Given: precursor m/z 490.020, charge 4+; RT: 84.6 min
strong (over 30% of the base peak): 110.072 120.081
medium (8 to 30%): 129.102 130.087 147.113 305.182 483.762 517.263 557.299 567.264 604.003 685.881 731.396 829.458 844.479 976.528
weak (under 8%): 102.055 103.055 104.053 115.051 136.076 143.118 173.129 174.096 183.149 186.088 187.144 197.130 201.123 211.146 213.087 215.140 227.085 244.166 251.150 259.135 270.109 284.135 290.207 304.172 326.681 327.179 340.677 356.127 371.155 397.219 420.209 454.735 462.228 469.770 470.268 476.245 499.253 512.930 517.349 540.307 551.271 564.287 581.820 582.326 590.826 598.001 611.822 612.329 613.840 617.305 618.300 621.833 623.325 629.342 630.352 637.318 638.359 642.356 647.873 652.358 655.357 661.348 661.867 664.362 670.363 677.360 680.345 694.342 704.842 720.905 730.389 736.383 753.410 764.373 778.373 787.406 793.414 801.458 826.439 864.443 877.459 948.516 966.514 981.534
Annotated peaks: 102.055 E immonium; 110.072 H immonium; 120.081 F immonium; 129.102 y1-H2O+; 130.087 y1-NH3+; 136.076 Y immonium; 147.113 y1+; 183.149 int(LP-CO); 187.144 int(LT-CO); 197.130 int(LT-H2O); 211.146 int(LP); 213.087 int(PD); 215.140 int(LT); 251.150 int(HL); 259.135 y5++; 270.109 int(PDG); 305.182 y3+; 371.155 int(PDGT); 420.209 y4+; 499.253 y5-H2O+; 517.263 y5+; 557.299 b9++; 604.003 y16+++; 613.840 b10++; 617.305 int(PRYAE); 618.300 b5-NH3+; 630.352 y6+; 655.357 b11-H2O++; 661.867 y12++; 664.362 b11++; 720.905 b12++; 730.389 int(PRYAEI); 731.396 y7+; 736.383 a6+; 764.373 b6+; 844.479 y8+; 877.459 b7+; 976.528 b8+; 981.534 y9+
Putative peptide: FPRYAEIVHLTLPDGTK
P(correct): 99%
Monoisotopic mass: 1956.0469 Da; Matched intensity: 66%; Bonds covered: 12 of 16; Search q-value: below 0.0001; Source protein: V-type proton ATPase subunit B, brain isoform (Atp6v1b2, P62814); Residues: 65-81; Protein's organism: Mus musculus; Residues the ladder does not order: P2-A5, G15-T16

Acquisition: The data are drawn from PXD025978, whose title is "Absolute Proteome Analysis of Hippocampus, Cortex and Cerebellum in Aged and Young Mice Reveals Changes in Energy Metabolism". Organism of origin: Mus musculus. Sample details: strain: C57BL/10J; extract: SDS lysate, MED FASP LysC and trypsin digest. Cleavage enzyme: trypsin. Acquired on Q Exactive HF with HCD.